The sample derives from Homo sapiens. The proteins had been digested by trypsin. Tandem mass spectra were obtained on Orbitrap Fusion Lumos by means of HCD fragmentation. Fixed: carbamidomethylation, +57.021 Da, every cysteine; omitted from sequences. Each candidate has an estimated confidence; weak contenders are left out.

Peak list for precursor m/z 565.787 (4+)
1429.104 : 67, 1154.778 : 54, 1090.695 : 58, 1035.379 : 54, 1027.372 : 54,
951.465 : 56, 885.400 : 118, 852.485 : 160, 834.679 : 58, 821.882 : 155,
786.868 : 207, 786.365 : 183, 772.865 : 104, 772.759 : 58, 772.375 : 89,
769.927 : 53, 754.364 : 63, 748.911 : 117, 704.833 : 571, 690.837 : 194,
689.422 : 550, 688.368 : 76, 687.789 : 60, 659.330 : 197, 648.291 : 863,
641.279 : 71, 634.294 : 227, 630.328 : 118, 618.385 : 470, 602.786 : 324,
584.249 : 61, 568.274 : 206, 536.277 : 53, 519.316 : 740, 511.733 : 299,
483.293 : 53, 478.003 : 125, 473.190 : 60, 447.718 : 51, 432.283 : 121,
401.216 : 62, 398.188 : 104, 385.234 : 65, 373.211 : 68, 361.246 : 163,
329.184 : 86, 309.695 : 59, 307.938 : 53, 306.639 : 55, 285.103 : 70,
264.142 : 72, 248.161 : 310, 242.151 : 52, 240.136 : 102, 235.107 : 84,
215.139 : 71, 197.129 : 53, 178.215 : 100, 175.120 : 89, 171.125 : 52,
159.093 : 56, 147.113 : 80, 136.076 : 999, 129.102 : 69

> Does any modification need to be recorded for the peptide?
Yes, it carries oxidation on M2.

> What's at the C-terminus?
K, that is, lysine.

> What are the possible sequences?
HM(ox)IADGMIHLCIYAVSAITK - 99%

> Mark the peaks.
{"129.10": "y1-H2O", "136.08": "immonium Y", "147.11": "y1", "197.13": "IT-H2O internal", "215.14": "IT internal", "235.11": "YA internal", "248.16": "y2", "285.10": "b2", "309.70": "y6(2+)", "329.18": "AVSA internal", "361.25": "y3", "373.21": "SAIT internal", "398.19": "b3", "432.28": "y4", "483.29": "y9(2+)", "511.73": "b9(2+)", "519.32": "y5", "568.27": "b10(2+)", "584.25": "b5", "618.39": "y6", "641.28": "b6", "648.29": "b11(2+)", "689.42": "y7", "704.83": "b12(2+)", "786.37": "b13(2+)", "786.87": "b13(2+) isotope", "821.88": "b14(2+)", "852.49": "y8", "885.40": "b8"}

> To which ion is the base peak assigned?
That peak, m/z 136.076, is immonium Y: the immonium ion of tyrosine.

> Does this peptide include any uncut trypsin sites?
Count: 0.